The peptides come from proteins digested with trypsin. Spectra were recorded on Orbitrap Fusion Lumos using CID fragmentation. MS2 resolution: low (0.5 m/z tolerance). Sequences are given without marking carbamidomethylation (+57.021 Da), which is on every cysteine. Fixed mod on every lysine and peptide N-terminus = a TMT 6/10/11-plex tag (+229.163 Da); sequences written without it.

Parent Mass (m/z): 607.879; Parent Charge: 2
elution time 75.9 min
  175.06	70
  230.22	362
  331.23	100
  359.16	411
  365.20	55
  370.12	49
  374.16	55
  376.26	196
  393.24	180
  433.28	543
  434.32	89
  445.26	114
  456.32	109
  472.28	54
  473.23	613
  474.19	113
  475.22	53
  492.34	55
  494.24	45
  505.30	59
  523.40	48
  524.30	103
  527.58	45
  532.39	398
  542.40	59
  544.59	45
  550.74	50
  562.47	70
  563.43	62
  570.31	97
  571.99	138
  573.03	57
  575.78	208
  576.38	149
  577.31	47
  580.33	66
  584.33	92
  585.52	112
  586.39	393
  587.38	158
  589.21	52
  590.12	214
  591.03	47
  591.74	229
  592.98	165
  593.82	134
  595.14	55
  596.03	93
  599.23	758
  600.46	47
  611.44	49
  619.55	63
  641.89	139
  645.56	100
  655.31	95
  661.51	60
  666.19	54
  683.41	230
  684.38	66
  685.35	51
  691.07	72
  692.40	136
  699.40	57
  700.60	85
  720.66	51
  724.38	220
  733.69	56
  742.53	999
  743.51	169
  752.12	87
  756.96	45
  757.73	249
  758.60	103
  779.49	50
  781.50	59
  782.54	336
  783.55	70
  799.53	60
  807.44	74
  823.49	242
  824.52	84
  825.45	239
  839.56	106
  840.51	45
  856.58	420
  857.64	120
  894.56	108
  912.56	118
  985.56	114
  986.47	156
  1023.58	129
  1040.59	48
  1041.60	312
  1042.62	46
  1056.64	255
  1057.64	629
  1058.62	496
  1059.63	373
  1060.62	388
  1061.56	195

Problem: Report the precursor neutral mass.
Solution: Multiplying (m/z − 1.00728) by 2 gives a neutral mass of 1213.743 Da.

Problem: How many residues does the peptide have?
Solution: 7 residues long.

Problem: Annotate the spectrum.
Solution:
376.26  y1 +K
433.28  y2 +G
532.39  y3 +V
645.56  y4 +I
742.53  y5 +P
856.58  y6 +N
359.16  b1 +E
473.23  b2 +N
570.31  b3 +P
683.41  b4 +I
782.54  b5 +V
456.32  b2-NH3
331.23  a1
445.26  a2
542.40  a3
839.56  b6 or y6-NH3
599.23  parent-H2O++
434.32  y2 13C
474.19  b2 13C
684.38  b4 13C
743.51  y5 13C
783.55  b5 13C
857.64  y6 13C

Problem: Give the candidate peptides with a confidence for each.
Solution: ENPIVGK (very strong)

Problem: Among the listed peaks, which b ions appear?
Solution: b1, b2, b3, b4 and b5.

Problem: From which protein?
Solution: Ras GTPase-activating protein 2 (Rasa2, P58069), residues 839 to 845.

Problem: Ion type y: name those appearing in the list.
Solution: y1, y2, y3, y4, y5 and y6.

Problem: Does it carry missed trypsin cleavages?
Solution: No.